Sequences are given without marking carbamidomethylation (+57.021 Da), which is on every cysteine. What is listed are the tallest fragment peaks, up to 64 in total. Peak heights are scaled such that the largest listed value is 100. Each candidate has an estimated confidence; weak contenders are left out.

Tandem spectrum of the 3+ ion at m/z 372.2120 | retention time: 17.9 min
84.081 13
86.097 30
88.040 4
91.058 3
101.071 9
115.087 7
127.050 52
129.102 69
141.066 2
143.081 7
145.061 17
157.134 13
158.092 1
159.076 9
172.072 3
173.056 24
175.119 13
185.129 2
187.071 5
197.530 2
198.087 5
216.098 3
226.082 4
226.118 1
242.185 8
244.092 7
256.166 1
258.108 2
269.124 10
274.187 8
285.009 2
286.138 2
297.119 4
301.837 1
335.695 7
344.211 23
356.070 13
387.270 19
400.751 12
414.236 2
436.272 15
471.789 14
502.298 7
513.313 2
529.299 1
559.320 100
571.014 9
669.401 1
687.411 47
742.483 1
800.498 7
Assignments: 84.081: imm K-NH3, 86.097: imm L/I, 88.040: imm D, 115.087: AA-CO internal, 143.081: AA internal, 145.061: a2, 157.134: AL-CO internal, 158.092: y1-NH3, 159.076: DA-CO internal, 173.056: b2, 175.119: y1, 185.129: AL internal, 187.071: DA internal, 216.098: a3, 226.082: b3-H2O, 242.185: LK internal, 244.092: b3, 256.166: AAL internal, 258.108: DAA internal, 274.187: y2, 286.138: GDL internal, 297.119: b4-H2O, 335.695: y6-NH3++, 344.211: y6++, 387.270: y3, 400.751: y7++, 414.236: LKGD internal, 436.272: y8++, 471.789: y9++, 502.298: y4, 529.299: y10++, 559.320: y5, 669.401: y6-H2O, 687.411: y6, 800.498: y7
ID: GDAALKGDLVR (prob. 99%)
Modified residues: none; Molecular formula: C47H83N15O16; Theoretical neutral mass: 1113.6142 Da; Explained intensity: 70%; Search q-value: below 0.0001

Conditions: Source organism: Sordaria macrospora. The sample: strain: R19027 (wild type); genotype: wild type; genome: PRJNA391581; material: mycelium; time: 7 days; medium: BMM liquid medium; method: trypsin digestion, pH 8. Enzyme used for proteolysis: trypsin.